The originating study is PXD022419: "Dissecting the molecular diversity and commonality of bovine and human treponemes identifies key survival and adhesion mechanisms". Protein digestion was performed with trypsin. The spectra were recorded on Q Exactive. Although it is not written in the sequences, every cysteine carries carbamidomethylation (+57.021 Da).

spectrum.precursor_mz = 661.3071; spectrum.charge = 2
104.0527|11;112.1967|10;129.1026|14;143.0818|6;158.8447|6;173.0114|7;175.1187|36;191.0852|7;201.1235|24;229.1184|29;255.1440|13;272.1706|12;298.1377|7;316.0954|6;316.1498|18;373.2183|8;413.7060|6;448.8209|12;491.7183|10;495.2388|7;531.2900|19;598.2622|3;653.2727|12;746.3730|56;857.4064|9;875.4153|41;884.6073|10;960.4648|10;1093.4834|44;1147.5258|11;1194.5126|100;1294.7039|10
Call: IDSMESQGTTPR (confidence 99%)
PTMs: none
Elemental formula: C52H88N16O22S
Calculated monoisotopic mass: 1320.5980 Da
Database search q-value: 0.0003
From protein: Coenzyme F420:L-glutamate ligase-like domain-containing protein (TPE_2291, S5ZWJ7)
Protein positions: 353-364
Observed mass: 1320.600 Da
Explained peaks: M immonium 104.05, y1 175.12, a2 201.12, b2 229.12, y2-NH3 255.14, y2 272.17, b3-H2O 298.14, b3 316.15, y3 373.22, y5 531.29, y7 746.37, y8-H2O 857.41, y8 875.42, y10 1093.48